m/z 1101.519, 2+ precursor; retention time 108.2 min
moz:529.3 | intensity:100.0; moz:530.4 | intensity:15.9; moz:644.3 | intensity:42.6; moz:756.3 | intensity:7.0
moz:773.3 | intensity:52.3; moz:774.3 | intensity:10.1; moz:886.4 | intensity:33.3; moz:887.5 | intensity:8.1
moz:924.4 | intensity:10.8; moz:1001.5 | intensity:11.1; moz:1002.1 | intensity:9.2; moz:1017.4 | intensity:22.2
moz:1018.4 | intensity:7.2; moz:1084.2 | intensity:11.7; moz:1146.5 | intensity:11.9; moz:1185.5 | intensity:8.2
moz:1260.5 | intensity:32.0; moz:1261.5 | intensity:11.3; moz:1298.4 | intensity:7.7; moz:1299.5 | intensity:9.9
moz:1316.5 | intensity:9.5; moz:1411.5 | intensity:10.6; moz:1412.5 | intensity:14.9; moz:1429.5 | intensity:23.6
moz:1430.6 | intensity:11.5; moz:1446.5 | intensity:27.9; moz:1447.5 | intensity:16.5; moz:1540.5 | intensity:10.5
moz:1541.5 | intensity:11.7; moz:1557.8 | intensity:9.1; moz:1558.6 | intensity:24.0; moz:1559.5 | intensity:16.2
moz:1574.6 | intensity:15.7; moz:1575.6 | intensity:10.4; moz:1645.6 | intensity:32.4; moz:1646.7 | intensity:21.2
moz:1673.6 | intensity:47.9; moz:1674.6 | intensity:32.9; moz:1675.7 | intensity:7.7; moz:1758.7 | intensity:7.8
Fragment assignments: 529.3 = y4, 644.3 = y5 +D, 773.3 = y6 +E, 886.4 = y7 +I, 1017.4 = y8 +M, 1146.5 = y9 +E, 1260.5 = y10 +N, 1446.5 = y11 +W, 1574.6 = y12 +Q, 1645.6 = y13 +A, 1758.7 = y14 +I, 1001.5 = y16++ +GW, 1185.5 = b10, 1316.5 = b11 +M, 1429.5 = b12 +I, 1558.6 = b13 +E, 1673.6 = b14 +D, 924.4 = b8-H2O, 1298.4 = b11-H2O, 1299.5 = b11-NH3, 1411.5 = b12-H2O, 1412.5 = b12-NH3, 1540.5 = b13-H2O, 1541.5 = b13-NH3, 530.4 = y4 isotope, 774.3 = y6 isotope, 887.5 = y7 isotope, 1018.4 = y8 isotope, 1261.5 = y10 isotope, 1430.6 = b12 isotope, 1447.5 = y11 isotope, 1559.5 = b13 isotope, 1575.6 = y12 isotope, 1646.7 = y13 isotope, 1674.6 = b14 isotope
Best match: TVGWIAQWNEMIEDPEQR
How sure: 99%
Modifications: none | Calculated mass: 2201.0212 Da | Intensity explained: 94% | Backbone bonds with an ion: 12 of 17 | Order not fixed by the main ion series: T1-V2, G3-W4, P15-R18

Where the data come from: Proteolysis: trypsin. The fragmentation method was CID, and the measurements were made on LTQ Orbitrap. Low-resolution MS/MS; allow 0.5 m/z on fragment masses.